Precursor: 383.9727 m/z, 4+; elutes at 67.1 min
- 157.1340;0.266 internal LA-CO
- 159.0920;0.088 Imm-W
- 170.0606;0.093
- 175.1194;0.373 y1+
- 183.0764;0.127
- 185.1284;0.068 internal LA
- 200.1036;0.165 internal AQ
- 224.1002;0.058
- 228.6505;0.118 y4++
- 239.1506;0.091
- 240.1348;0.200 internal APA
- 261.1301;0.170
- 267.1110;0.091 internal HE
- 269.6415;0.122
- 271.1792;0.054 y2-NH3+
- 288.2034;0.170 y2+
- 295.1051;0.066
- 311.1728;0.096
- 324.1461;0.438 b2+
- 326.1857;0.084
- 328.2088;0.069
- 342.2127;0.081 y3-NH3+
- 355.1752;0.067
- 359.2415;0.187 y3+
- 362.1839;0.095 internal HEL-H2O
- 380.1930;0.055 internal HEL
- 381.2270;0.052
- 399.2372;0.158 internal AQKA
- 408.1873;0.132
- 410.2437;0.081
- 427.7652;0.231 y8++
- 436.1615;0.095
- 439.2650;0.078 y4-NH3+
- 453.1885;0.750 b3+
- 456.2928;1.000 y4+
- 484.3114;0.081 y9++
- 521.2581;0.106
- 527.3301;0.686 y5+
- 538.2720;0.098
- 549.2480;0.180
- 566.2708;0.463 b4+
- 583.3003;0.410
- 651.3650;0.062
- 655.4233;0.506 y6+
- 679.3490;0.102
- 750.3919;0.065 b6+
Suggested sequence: WHELLAQKAPALR 0.99
Chemical formula: C71H113N21O17 | Matched intensity: 73% | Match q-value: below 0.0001 | Neutral mass: 1531.862 Da | Stretches of unproven order: W1-H2

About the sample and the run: Sample source (organism): Mus musculus. Proteins were subjected to digestion with trypsin. The mass spectrometer used was Orbitrap Exploris 480, with HCD as the fragmentation method.